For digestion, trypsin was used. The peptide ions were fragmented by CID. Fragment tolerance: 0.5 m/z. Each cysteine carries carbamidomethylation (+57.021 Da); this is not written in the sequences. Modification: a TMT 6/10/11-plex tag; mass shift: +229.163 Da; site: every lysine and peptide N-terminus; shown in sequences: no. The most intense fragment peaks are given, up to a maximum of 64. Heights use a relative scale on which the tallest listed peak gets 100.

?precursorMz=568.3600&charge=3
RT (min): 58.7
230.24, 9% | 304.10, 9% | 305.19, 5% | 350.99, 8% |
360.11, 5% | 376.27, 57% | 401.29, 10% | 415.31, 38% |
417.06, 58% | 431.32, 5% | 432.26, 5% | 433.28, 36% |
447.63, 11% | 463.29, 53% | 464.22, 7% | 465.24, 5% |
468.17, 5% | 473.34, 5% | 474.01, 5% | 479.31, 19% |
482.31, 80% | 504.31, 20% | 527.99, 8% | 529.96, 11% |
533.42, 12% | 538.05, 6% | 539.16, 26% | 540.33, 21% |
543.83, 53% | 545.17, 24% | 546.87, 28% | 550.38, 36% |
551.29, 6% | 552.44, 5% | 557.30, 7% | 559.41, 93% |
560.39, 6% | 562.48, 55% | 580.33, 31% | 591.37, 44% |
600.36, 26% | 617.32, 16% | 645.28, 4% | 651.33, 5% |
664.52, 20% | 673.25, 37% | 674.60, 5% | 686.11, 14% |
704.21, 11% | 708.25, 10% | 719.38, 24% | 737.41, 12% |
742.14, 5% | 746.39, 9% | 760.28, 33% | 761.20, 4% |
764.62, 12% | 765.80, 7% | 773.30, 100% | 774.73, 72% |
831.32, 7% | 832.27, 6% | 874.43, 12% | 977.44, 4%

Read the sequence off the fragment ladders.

The 3+ precursor at m/z 568.3600 corresponds to a neutral mass of 1702.058 Da.

The y ladder begins at 19.018 (water plus a proton) and is read from the C-terminus:
y1 376.27: +357.25 = K(+229.16)
y2 504.31: +128.04 = Q
y3 617.32: +113.01 = L/I
y4 746.39: +129.07 = E
y5 874.43: +128.04 = Q
Mass difference, last y ion to MH+: 828.64 = an unread stretch

What the steps support is <828.64>QELQK; they leave the rest open. L is written for L/I.

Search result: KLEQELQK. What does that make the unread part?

Gap 828.64 -> (tmt)-K(tmt)LE (828.547)
Total: 1702.060 Da calculated, 1702.058 Da from the precursor.

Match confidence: very strong
Peaks accounted for: 350.99 is b2²⁺ | 376.27 is y1 | 415.31 is b3²⁺ | 479.31 is b4²⁺ | 504.31 is y2 | 543.83 is b5²⁺ | 562.48 is p-H2O³⁺ | 600.36 is b6²⁺ or y3-NH3 | 617.32 is y3 | 664.52 is b7²⁺ | 746.39 is y4 | 874.43 is y5